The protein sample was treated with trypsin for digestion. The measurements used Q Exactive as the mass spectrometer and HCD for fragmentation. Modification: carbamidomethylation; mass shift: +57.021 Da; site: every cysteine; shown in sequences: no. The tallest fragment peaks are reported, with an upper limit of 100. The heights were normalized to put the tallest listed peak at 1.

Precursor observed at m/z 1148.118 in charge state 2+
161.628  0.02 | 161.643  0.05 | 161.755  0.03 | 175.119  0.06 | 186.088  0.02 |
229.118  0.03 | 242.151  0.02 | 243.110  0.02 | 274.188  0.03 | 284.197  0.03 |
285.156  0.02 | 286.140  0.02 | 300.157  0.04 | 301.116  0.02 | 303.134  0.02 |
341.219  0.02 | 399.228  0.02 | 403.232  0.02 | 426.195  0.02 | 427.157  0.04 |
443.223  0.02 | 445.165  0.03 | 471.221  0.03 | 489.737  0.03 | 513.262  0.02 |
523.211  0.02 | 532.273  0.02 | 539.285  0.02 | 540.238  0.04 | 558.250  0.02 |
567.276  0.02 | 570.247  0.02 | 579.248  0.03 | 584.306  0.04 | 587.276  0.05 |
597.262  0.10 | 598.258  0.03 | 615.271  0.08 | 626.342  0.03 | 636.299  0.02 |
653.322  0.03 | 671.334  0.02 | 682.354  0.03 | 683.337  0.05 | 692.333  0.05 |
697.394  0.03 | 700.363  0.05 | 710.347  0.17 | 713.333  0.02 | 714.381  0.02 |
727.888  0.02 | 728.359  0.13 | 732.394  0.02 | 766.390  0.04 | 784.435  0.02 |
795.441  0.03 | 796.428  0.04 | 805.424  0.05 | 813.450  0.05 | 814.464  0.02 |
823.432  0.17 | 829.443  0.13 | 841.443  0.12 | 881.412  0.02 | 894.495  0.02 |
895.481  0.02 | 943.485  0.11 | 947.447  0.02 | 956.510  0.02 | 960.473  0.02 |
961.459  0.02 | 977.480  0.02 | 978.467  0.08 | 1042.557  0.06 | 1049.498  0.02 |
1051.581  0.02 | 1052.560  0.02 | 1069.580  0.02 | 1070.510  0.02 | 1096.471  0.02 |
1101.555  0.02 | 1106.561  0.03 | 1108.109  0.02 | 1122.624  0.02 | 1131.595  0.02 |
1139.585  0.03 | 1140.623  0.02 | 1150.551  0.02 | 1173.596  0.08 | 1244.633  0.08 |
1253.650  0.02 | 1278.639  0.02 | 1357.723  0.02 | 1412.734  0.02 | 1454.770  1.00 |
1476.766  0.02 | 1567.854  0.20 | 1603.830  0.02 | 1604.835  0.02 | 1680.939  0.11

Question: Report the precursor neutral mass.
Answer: Using (m/z − 1.00728) × 2, the mass is 2294.221 Da.

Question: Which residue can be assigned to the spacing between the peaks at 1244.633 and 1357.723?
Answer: The residue mass of leucine or isoleucine (L/I) is 113.084, which matches the gap of 113.090.

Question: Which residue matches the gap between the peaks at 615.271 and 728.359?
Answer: The residue matching the gap of 113.088 is leucine or isoleucine (L/I), residue mass 113.084.

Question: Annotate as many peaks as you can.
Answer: 175.12 is y1 +R | 274.19 is y2 +V | 403.23 is y3 +E | 532.27 is y4 +E | 732.39 is y6 +SL | 829.44 is y7 +P | 943.49 is y8 +N | 1042.56 is y9 +V | 1173.60 is y10 +M | 1244.63 is y11 +A | 1357.72 is y12 +L | 1454.77 is y13 +P | 727.89 is y13^2 | 1567.85 is y14 +L | 784.44 is y14^2 | 1680.94 is y15 +L | 445.17 is b6 | 615.27 is b8 +GL | 728.36 is b9 +L | 841.44 is b10 +L | 1051.58 is b12 +PL | 1122.62 is b13 +A | 1253.65 is b14 +M | 714.38 is y6-18 | 427.16 is b6-18 | 597.26 is b8-18 | 710.35 is b9-18 | 823.43 is b10-18 | 587.28 is a8 | 700.36 is a9 | 813.45 is a10 | 1139.59 is prec-17^2 | 186.09 is int. AGG | 229.12 is int. EV | 284.20 is int. GLL | 286.14 is int. DGL | 301.12 is int. AGGD | 399.23 is int. DGLL

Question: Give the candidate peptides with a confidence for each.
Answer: GSAGGDGLLLPLAMVNPSLEEVR
Confidence: 90%

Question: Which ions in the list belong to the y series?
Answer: y1, y2, y3, y4, y6, y7, y8, y9, y10, y11, y12, y13, y14 and y15.

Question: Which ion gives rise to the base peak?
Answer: The signal at m/z 1454.770 is annotated y13: the last 13 residues (PLAMVNPSLEEVR), charge 1+.

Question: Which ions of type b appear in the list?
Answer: b6, b8, b9, b10, b12, b13 and b14.

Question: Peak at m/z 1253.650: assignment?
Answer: That peak, m/z 1253.650, is b14: the first 14 residues (GSAGGDGLLLPLAM), charge 1+.